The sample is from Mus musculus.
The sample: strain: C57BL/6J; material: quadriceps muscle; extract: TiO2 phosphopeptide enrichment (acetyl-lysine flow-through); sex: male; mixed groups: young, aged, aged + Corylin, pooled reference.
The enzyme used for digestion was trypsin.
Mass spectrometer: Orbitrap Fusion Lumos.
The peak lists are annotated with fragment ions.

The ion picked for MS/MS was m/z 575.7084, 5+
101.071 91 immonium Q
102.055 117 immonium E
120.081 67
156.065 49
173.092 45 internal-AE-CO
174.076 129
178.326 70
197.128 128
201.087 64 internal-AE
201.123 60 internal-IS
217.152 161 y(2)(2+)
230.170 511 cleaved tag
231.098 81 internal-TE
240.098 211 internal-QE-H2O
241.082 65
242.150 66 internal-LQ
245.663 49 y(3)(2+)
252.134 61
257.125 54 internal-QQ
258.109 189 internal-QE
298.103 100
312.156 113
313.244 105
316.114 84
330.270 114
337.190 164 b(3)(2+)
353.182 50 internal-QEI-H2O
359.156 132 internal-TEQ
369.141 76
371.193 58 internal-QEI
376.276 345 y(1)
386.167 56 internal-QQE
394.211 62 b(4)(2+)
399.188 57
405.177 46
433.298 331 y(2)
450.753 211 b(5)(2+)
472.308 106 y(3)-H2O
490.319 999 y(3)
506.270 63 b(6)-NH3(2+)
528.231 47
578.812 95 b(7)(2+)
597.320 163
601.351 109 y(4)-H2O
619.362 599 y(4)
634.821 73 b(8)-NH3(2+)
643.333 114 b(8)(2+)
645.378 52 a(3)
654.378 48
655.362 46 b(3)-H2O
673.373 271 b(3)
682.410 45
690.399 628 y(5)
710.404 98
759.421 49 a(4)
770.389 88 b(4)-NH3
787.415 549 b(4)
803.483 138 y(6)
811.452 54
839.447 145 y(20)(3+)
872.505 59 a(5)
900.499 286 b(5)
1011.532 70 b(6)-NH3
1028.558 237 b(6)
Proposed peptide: [TMT6plex]-ENK[Lactyl]NLQQEISDLTEQIAEGGK[TMT6plex]
Confidence: 75%
Could also be: n/a
Observed mass: 2873.506 Da